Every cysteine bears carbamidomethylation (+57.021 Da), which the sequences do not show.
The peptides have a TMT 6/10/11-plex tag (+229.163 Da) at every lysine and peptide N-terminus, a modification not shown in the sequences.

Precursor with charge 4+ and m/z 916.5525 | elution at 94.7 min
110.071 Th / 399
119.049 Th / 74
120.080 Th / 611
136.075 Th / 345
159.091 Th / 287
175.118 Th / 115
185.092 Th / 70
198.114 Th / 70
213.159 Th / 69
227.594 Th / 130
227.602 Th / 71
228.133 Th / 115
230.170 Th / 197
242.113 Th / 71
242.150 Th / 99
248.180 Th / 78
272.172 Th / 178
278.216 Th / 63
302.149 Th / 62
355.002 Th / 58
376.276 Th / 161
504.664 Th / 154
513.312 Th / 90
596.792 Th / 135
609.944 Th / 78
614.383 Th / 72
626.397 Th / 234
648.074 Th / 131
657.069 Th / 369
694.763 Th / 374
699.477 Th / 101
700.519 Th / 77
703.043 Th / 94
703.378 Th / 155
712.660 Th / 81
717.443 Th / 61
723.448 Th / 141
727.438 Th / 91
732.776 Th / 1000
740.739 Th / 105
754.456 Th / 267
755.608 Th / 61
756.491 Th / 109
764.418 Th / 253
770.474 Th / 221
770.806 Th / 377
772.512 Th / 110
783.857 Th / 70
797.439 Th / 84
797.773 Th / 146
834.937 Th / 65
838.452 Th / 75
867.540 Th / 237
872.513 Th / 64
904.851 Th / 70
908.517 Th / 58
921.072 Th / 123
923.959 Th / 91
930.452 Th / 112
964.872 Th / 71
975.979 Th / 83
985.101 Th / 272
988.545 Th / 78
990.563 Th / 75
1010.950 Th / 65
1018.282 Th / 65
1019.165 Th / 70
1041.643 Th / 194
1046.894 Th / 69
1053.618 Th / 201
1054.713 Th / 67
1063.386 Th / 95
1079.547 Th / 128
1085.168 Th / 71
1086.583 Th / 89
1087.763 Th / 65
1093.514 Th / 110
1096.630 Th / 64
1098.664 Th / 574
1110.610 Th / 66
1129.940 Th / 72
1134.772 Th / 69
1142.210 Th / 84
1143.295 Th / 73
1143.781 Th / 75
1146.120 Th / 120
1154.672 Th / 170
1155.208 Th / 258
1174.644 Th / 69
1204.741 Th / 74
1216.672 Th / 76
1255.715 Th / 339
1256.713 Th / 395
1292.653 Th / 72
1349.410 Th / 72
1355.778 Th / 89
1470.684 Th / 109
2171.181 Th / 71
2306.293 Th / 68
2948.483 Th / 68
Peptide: LKPEIKDVTEQLNLVTTWLQLQIPR, probability 0.99
Modifications: only the fixed ones
Elemental formula: C160[13C]12H287N38[15N]3O45
Precursor error: +1.8 ppm
Intensity explained: 50%
Cleavages seen: 16 of 24
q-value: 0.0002
Source protein: Proteasome activator complex subunit 1 (Psme1, P97371)
Location: 117-141
Organism: Mus musculus
Observed mass: 3662.181 Da
Peaks accounted for: 159.091 = W immonium; 175.118 = y1+; 213.159 = int LV; 228.133 = int LN; 230.170 = cleaved tag; 242.150 = int QL; 272.172 = y2+; 504.664 = b7+++; 513.312 = y4+; 614.383 = b10+++; 626.397 = y5+; 657.069 = b11+++; 694.763 = b12+++; 700.519 = b2+; 732.776 = b13+++; 754.456 = y6+; 756.491 = b7++; 770.474 = b14+++; 770.806 = b14+++ 13C; 867.540 = y7+; 921.072 = b10++; 985.101 = b11++; 1041.643 = b12++; 1053.618 = y8+; 1098.664 = b13++; 1154.672 = y9+; 1155.208 = b14++; 1204.741 = b15++; 1255.715 = y10+; 1256.713 = y10+ 13C

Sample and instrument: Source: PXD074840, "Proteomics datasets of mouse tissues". Species sampled: Mus musculus. Sample conditions: strain: C57BL/6N; sex: male and female mixed in TMT set. Protease: trypsin. Spectra from Orbitrap Exploris 240, fragmentation method HCD.